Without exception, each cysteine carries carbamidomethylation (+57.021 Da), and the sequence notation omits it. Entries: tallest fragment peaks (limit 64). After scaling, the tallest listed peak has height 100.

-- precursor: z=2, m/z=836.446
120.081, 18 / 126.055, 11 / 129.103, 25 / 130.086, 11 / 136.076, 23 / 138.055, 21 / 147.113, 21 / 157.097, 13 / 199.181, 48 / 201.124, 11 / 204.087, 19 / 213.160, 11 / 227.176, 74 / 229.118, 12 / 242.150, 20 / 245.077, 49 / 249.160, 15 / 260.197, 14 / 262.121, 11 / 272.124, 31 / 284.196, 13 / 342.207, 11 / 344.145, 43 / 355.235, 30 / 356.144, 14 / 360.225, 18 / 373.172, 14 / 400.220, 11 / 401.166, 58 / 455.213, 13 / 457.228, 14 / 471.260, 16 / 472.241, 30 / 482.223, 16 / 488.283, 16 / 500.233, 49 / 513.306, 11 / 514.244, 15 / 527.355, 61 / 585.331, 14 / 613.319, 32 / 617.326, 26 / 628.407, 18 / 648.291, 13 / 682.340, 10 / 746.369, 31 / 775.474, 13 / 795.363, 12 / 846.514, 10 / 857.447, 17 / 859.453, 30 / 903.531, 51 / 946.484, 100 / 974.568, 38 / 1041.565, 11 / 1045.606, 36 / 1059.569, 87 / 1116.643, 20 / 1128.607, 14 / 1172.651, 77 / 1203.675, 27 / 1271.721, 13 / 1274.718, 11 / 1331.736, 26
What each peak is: a2 129.103, y1-NH3 130.086, y1 147.113, b2 157.097, internal II-CO 199.181, internal IS 201.124, internal VI 213.160, internal II 227.176, internal EV 229.118, internal DE 245.077, b3 272.124, internal VDE 344.145, y3 360.225, a4 373.172, b4 401.166, internal DEVI 457.228, y4-NH3 471.260, a5 472.241, b5-H2O 482.223, y4 488.283, b5 500.233, b6 613.319, y5 617.326, y6 746.369, y7 859.453, y8 946.484, y9-H2O 1041.565, y9 1059.569, y10 1172.651, y11 1271.721
Proposed peptide: GVDEVIISLEEQNVK
Confidence: 99%
Other possibilities: none close
Mods: none
Formula: C72H122N18O27
Bond coverage: 12 of 14
Protein's organism: Psylliodes chrysocephalus
Neutral mass: 1670.877 Da
Residues whose order the peaks leave open: G1-V2, N13-V14

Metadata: Taxon: Psylliodes chrysocephalus. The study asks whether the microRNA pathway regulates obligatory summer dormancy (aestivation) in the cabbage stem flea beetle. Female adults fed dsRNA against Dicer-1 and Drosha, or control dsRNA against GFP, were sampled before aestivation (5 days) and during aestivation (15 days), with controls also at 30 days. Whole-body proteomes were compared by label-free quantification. Conditions of this sample: material: whole body, adult females (pool of 4). The proteins underwent trypsin digestion. Spectra were recorded on Q Exactive using HCD fragmentation.